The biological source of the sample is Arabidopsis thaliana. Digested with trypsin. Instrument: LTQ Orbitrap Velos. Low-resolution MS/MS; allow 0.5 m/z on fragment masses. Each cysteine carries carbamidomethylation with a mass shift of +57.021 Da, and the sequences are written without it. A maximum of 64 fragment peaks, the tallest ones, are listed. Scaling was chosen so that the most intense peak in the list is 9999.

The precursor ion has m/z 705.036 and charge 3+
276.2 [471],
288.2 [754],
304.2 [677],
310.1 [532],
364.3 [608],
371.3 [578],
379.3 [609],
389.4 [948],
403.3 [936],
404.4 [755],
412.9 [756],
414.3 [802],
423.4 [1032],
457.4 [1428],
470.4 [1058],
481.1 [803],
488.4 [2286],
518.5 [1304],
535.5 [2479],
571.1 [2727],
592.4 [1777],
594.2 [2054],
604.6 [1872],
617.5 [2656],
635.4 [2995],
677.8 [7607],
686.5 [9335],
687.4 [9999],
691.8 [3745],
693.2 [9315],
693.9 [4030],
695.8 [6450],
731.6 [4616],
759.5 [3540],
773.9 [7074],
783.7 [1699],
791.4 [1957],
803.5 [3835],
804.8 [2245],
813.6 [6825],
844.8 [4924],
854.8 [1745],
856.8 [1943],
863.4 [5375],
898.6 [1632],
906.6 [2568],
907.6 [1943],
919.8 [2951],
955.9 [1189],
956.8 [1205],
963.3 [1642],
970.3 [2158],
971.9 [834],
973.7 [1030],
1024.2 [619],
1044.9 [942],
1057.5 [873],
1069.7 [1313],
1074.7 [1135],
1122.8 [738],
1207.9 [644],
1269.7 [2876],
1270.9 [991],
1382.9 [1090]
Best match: (ac)-KFVADGVFYAELNEVLTR [55%]; alternatively K(ac)FVADGVFYAELNEVLTR [15%]; alternatively none of these [30%]
Precursor neutral mass: 2112.086 Da
Fragment matches for the first candidate: 276.2 y2, 389.4 y3, 470.4 b4-H2O or y4-H2O, 488.4 y4 or b4, 535.5 b9^2, 571.1 b10^2, 604.6 y10^2, 617.5 y5, 635.4 b11^2, 677.8 y11^2, 691.8 b12^2, 731.6 y6, 759.5 b7, 813.6 y14^2 or b14^2, 844.8 y7, 863.4 b15^2, 898.6 y16^2, 906.6 b8, 919.8 b16^2, 963.3 y17-H2O^2, 970.3 b17^2, 973.7 y8, 1069.7 b9, 1122.8 b10-H2O, 1207.9 y10, 1269.7 b11, 1270.9 b11 iso1, 1382.9 b12